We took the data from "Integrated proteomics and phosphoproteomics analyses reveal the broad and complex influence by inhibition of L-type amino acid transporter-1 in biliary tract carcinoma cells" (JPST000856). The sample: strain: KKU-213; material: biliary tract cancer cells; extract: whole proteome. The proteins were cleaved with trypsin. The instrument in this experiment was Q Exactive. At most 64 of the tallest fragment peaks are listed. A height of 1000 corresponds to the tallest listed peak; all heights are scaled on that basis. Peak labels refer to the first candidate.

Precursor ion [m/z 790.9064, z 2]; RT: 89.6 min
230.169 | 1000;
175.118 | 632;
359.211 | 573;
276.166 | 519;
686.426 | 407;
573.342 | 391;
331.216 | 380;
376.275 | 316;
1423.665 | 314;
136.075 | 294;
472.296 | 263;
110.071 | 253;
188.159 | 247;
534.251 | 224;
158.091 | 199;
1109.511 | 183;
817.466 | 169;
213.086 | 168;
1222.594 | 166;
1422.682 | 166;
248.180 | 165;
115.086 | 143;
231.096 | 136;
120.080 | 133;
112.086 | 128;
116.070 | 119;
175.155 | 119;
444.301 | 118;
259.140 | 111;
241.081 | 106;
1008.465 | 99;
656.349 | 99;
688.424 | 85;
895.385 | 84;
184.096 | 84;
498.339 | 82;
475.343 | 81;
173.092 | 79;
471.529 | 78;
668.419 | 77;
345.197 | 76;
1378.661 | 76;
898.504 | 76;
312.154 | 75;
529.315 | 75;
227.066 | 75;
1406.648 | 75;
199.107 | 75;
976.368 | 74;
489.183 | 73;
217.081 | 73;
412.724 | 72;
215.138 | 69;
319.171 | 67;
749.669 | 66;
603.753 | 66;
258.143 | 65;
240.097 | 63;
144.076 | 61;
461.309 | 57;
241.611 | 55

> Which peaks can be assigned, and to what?
ion	m/z
Imm-R-NH3	112.09
y1-NH3	158.09
y1	175.12
internal TE-H2O	213.09
internal LT	215.14
tag ion	230.17
internal TE	231.10
y2-NH3	259.14
y2	276.17
a1	331.22
b1	359.21
a2	444.30
b2	472.30
internal TEEE	489.18
y4	534.25
b3	573.34
b4-H2O	668.42
b4	686.43
b5	817.47
y7	895.39
y8	1008.47
y9	1109.51
y10	1222.59

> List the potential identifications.
[+229.1629]-ELTLMTEEETR
Assignment confidence: almost certain

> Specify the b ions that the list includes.
b1, b2, b3, b4 and b5.

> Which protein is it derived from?
Lysine-specific demethylase 5A (KDM5A, P29375), residues 638 to 648.

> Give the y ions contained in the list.
y1, y2, y4, y7, y8, y9 and y10.